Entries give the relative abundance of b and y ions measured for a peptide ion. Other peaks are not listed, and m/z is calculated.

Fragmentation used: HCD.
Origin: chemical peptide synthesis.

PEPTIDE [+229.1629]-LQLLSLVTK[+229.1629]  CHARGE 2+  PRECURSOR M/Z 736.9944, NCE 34
343.25   87 b1; 376.28   62 y1; 445.30   9 y6^2
471.31   74 b2; 477.32   75 y2; 576.39   61 y3
584.40   76 b3; 689.48   36 y4; 697.48   79 b4
776.51   100 y5; 784.51   38 b5; 889.59   51 y6
897.60   24 b6; 996.67   27 b7; 1002.68   31 y7
1097.71   11 b8; 1130.73   31 y8

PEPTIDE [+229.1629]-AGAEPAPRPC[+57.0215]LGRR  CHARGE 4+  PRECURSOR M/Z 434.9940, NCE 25
175.12   6 y1; 301.21   1 b1; 337.86   2 y8^3
358.23   3 b2; 393.89   100 y10^3; 429.27   21 b3
506.29   27 y8^2; 521.62   2 b13^3; 541.80   6 y9^2
558.31   55 b4; 590.33   22 y10^2; 718.88   2 y13^2

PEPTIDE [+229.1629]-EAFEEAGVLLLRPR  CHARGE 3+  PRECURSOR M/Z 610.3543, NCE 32
175.12   22 y1; 214.64   4 y3^2; 271.18   6 y4^2
272.17   41 y2; 327.72   13 y5^2; 359.21   18 b1
384.27   32 y6^2; 428.27   14 y3; 430.25   18 b2
433.80   12 y7^2; 462.31   18 y8^2; 497.83   87 y9^2
541.36   32 y4; 562.35   30 y10^2; 577.32   33 b3
626.87   5 y11^2; 654.44   40 y5; 700.41   9 y12^2
706.36   58 b4; 735.92   30 y13^2; 767.53   40 y6
779.45   31 b12^2; 827.97   22 b13^2; 835.40   76 b5
866.59   4 y7; 923.61   13 y8; 963.46   100 b7
994.65   4 y9; 1062.53   36 b8; 1175.61   9 b9
1288.70   2 b10

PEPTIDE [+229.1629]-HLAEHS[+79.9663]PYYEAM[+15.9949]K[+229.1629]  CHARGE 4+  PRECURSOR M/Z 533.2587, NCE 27
240.66   2 b2^2; 262.16   32 y2^2; 297.68   39 y3^2
340.70   1 b4^2; 362.20   2 y4^2; 367.23   4 b1
376.28   94 y1; 409.23   3 b5^2; 415.53   6 b8^3
469.88   4 b9^3; 480.31   2 b2; 512.90   19 b10^3
523.31   70 y2; 536.57   5 b11^3; 551.35   2 b3
573.79   15 y7^2; 594.35   37 y3; 622.79   100 b8^2
680.39   5 b4; 704.32   45 b9^2; 723.39   9 y4
768.84   70 b10^2; 804.36   26 b11^2; 817.45   5 b5
886.45   9 y5

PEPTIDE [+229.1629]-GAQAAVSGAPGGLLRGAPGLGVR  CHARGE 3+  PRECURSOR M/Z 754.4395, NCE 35
175.12   84 y1; 274.19   2 y2; 287.19   23 b1
299.69   4 y6^2; 331.21   7 y3; 358.23   28 b2
441.77   4 y9^2; 486.29   51 b3; 498.31   4 y10^2
557.32   53 b4; 598.37   33 y6; 628.36   100 b5
660.40   28 y14^2; 669.40   11 y7; 695.92   9 y15^2
724.43   19 y16^2; 726.43   75 y8; 727.43   60 b6
767.94   49 y17^2; 768.45   58 b15^2; 796.96   9 b16^2
814.46   21 b7; 817.48   42 y18^2; 832.48   21 b17^2
853.00   54 y19^2; 871.48   42 b8; 888.52   58 y20^2
909.51   16 b19^2; 942.52   82 b9; 952.54   61 y21^2
966.05   19 b20^2; 988.06   30 y22^2; 994.57   60 b21^2
1044.10   46 b22^2; 1153.62   7 b12; 1266.70   5 b13

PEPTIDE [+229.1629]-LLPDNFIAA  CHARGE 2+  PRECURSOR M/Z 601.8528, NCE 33
161.09   11 y2; 274.18   2 y3; 343.25   3 b1
456.34   37 b2; 668.42   18 b4; 782.46   100 b5
929.53   70 b6; 1042.61   4 b7

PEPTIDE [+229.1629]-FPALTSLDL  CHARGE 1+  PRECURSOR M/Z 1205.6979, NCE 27
377.24   100 b1; 474.29   7 b2; 545.33   35 b3
548.29   4 y5; 658.41   66 b4; 661.38   2 y6
759.46   52 b5; 829.47   69 y8; 846.49   37 b6
959.58   44 b7; 1074.60   77 b8

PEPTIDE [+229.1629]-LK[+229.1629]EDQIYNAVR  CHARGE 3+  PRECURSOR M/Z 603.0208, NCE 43
175.12   60 y1; 274.19   6 y2; 343.25   13 b1
345.22   8 y3; 350.76   5 b2^2; 415.28   10 b3^2
459.27   10 y4; 472.79   100 b4^2; 536.82   68 b5^2
593.37   37 b6^2; 622.33   18 y5; 674.90   13 b7^2
731.92   19 b8^2; 732.90   10 y10^2; 735.41   7 y6
767.44   2 b9^2; 816.97   4 b10^2; 863.47   30 y7
944.58   3 b4; 978.50   7 y8; 1072.64   4 b5
1107.54   4 y9

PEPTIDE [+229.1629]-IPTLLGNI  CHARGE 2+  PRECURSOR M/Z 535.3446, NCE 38
132.10   7 y1; 246.14   9 y2; 303.17   3 y3
343.25   77 b1; 440.31   2 b2; 541.35   45 b3
654.44   100 b4; 767.52   18 b5; 824.54   20 b6
938.59   6 b7

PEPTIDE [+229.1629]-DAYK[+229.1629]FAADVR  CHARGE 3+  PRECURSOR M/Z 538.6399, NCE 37
175.12   16 y1; 274.19   100 y2; 345.20   6 b1
416.23   3 b2; 468.78   7 b4^2; 542.32   6 b5^2
577.83   8 b6^2; 579.30   3 b3; 599.84   1 y8^2
613.35   7 b7^2; 635.36   7 y9^2; 670.87   81 b8^2
678.36   1 y6; 720.40   3 b9^2

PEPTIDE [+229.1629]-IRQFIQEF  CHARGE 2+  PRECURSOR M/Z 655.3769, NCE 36
166.09   43 y1; 295.13   2 y2; 343.25   1 b1
387.74   44 b4^2; 423.19   4 y3; 444.29   44 b5^2
499.36   9 b2; 508.32   100 b6^2; 572.84   50 b7^2
627.41   18 b3; 774.48   47 b4; 887.57   42 b5
1015.62   24 b6; 1144.67   8 b7